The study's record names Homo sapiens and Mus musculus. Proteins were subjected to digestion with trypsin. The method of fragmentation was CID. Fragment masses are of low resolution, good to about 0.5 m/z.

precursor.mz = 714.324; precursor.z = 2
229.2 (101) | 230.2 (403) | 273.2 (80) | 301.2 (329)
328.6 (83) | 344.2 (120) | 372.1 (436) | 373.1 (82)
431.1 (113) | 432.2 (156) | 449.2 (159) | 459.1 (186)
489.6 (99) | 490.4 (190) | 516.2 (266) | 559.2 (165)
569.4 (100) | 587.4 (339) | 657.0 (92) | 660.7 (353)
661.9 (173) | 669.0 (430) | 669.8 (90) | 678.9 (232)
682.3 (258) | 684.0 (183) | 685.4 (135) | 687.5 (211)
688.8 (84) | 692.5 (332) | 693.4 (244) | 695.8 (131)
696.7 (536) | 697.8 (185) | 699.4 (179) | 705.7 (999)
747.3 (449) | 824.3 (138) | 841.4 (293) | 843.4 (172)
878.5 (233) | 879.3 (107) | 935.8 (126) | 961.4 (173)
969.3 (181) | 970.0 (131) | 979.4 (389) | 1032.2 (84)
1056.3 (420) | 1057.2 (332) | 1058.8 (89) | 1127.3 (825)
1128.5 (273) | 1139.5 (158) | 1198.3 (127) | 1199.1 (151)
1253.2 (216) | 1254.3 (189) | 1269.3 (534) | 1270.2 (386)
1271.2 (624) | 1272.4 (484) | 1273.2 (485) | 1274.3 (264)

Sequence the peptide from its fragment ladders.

For precursor m/z 714.324 and charge 2+: neutral mass 1426.633 Da.

y ions, from the C-terminus, starting at water plus a proton (19.018):
y(n) 449.2: +430.2 = a gap that this step does not resolve
y(n) 841.4: +392.2 = a gap that this step does not resolve
y(n) 969.3: +127.9 = a mass that would fit Q, or A + G
y(n) 1056.3: +87.0 = S
y(n) 1127.3: +71.0 = A
From the last y ion to the whole peptide (MH+): 300.3 = A with the terminal +229.16

b series read N-terminus first; origin at a proton (1.007):
b1 301.2: +300.2 = A with the terminal +229.16
b2 372.1: +70.9 = A
b3 459.1: +87.0 = S
b4 516.2: +57.1 = G
b5 587.4: +71.2 = A
b6 747.3: +159.9 = C(+57.02)
b7 878.5: +131.2 = M
b8 979.4: +100.9 = T
b9 1139.5: +160.1 = C(+57.02)
Delta (MH+ - H2O - last b): 270.1 = a mass that would fit N + R

What the steps support is (tmt)-AASGAC(cam)MTC(cam)[gap 270.1]; they leave the rest open.

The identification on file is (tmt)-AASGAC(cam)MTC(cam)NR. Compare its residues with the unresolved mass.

NR accounts for the 270.1 gap (calc. 270.144).
Calculated mass 1426.632 Da; observed 1426.633 Da.

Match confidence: very strong, 99%
Ion assignments:
- a1, 273.2
- b1, 301.2
- a2, 344.2
- b2, 372.1
- b2 M+1, 373.1
- y3-H2O or a3, 431.1
- y3-NH3, 432.2
- y3, 449.2
- b3, 459.1
- b4, 516.2
- b5-H2O, 569.4
- b5, 587.4
- b6, 747.3
- y6, 841.4
- b7, 878.5
- b7 M+1, 879.3
- b8-H2O, 961.4
- y8, 969.3
- b8, 979.4
- y9, 1056.3
- y9 M+1, 1057.2
- y10, 1127.3
- b9, 1139.5